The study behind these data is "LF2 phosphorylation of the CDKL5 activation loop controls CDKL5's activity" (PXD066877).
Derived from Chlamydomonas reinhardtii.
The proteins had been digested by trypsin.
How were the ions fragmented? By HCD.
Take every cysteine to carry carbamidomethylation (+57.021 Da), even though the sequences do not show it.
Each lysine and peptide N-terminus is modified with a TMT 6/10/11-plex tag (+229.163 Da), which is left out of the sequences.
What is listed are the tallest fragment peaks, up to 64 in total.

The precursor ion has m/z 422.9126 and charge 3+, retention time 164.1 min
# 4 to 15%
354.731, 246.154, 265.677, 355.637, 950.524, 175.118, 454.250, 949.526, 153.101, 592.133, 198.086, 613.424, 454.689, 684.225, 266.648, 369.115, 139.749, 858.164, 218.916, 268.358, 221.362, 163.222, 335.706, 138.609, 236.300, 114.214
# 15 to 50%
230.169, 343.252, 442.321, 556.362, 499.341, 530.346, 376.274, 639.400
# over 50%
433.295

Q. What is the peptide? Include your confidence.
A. LVGGT(ph)PGK
Certainty: 99%

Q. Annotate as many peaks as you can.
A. 433.30 -> y2, 230.17 -> cleaved tag, 343.25 -> b1, 442.32 -> b2, 556.36 -> b4, 499.34 -> b3, 530.35 -> y3, 376.27 -> y1, 639.40 -> b5-H3PO4, 265.68 -> y3++, 335.71 -> y5-H3PO4++

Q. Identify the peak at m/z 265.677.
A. Identity of m/z 265.677: y3++ - the last 3 residues (PGK), charge 2+.

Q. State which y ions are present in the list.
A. y1, y2 and y3.